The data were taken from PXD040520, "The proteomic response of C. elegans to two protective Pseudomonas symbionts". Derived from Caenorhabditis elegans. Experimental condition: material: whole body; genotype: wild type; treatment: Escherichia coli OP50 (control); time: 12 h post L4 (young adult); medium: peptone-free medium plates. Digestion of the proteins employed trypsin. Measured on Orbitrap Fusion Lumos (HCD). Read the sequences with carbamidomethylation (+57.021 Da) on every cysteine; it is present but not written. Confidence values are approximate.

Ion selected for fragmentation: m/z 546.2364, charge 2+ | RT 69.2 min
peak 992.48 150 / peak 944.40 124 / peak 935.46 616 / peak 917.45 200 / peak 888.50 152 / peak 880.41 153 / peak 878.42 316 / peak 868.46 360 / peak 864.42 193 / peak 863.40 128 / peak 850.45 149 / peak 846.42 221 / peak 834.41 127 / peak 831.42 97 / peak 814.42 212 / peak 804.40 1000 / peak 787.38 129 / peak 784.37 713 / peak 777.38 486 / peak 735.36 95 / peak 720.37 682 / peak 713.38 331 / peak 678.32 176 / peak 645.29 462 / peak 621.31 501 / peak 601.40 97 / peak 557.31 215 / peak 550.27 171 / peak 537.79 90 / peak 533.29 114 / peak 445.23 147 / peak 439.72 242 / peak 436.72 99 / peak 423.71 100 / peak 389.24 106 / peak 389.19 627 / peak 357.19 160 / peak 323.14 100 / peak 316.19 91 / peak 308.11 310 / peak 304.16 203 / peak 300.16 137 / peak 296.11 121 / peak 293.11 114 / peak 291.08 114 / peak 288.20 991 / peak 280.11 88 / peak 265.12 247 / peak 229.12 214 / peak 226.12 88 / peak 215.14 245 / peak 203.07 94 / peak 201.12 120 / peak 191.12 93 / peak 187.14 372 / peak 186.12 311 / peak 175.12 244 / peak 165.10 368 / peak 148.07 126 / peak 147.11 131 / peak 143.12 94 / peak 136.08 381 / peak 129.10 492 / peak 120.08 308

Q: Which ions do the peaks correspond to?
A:
* 175.12 = y1
* 550.27 = y4
* 621.31 = y5
* 784.37 = y6
* 944.40 = y7
* 308.11 = b2
* 557.31 = y5-CH4SO
* 720.37 = y6-CH4SO
* 880.41 = y7-CH4SO
* 280.11 = a2
* 120.08 = Imm-F
* 136.08 = Imm-Y

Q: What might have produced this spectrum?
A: FCYAIM[Oxidation]DR
Estimated confidence: 99%
Next best: n/a

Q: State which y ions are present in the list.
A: y1, y4, y5, y6 and y7.

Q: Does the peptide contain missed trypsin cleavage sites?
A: No site was missed.

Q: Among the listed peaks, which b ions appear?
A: b2.

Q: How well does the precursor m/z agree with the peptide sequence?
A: The calculated value is m/z 546.2361, and the resulting error is +0.6 ppm.